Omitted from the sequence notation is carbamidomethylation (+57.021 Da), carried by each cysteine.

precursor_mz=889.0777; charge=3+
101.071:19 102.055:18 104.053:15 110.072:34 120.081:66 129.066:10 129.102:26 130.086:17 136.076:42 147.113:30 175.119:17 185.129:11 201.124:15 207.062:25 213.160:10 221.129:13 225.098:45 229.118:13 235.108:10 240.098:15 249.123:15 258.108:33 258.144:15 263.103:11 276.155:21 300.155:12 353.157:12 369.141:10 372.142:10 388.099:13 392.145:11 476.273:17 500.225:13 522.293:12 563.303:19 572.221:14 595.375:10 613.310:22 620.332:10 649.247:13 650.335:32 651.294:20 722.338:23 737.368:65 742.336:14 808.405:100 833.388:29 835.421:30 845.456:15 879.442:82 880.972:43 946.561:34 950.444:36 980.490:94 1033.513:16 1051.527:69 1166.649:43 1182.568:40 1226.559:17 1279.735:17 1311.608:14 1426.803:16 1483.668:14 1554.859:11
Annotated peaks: 102.055 = imm(E); 104.053 = imm(M); 120.081 = imm(F); 129.102 = y1-H2O; 130.086 = y1-NH3; 136.076 = imm(Y); 147.113 = y1; 185.129 = internal AL; 201.124 = internal SL; 229.118 = internal LD; 235.108 = internal DF-CO; 258.144 = y2-H2O; 263.103 = internal DF; 276.155 = y2; 300.155 = internal ALD; 392.145 = internal DFE; 476.273 = y4; 563.303 = y5; 650.335 = y6; 737.368 = y7; 742.336 = b12++; 808.405 = y8; 879.442 = y9; 980.490 = y10; 1033.513 = y11-H2O; 1051.527 = y11; 1182.568 = y12; 1311.608 = y13; 1483.668 = b12
ID: KLCYVALDFEN[+0.9840]EMATAASSSSLEK
Confidence in the match: fairly confident, 90%
Elemental formula: C114H181N27O42S2
Precursor mass error: -7.0 ppm
Matched intensity: 56%
Bonds covered: 12 of 23
Measured neutral mass: 2664.211 Da

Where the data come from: Taxonomy: Homo sapiens. Recorded for this sample: material: kidney tissue; method: LC-MS/MS, Q Exactive HF. Fragmentation mode: HCD.